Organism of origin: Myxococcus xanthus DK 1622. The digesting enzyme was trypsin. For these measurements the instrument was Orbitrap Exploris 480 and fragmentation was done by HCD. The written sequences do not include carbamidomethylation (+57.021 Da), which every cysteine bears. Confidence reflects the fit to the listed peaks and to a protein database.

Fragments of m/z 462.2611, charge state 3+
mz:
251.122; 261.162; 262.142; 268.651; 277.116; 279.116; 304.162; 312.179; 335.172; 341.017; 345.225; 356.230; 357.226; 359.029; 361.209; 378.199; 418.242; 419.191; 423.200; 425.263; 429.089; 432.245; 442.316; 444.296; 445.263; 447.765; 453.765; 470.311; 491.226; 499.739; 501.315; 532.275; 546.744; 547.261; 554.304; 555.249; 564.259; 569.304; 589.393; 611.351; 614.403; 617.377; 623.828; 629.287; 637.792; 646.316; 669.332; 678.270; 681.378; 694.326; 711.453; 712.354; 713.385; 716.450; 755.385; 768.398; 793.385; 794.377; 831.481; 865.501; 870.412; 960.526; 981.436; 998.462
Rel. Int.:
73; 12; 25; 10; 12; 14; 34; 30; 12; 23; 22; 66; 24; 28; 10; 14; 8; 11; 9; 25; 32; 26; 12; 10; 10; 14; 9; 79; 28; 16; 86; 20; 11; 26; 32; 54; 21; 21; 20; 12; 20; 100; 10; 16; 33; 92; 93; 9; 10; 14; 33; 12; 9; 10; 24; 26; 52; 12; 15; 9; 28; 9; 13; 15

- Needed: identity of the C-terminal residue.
  Arginine (R)

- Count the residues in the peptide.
  Peptide length = 11 residues.

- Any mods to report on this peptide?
  None to report.

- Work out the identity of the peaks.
  y4-H2O^2+ = 268.651; y2 = 312.179; y5^2+ = 335.172; b3 = 357.226; y3 = 425.263; a4 = 442.316; b4 = 470.311; y4 = 554.304; b5 = 617.377; y5 = 669.332; b6 = 716.450; y6 = 768.398; b7 = 831.481; b8 = 960.526

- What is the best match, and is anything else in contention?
  RTVLFVDEIHR [confident]
Looks chimeric with: LFEQDWHAVDK (3+), giving b2 = 261.162; y2 = 262.142; y3 = 361.209; y4 = 432.245; y5 = 569.304; y6 = 755.385; y7 = 870.412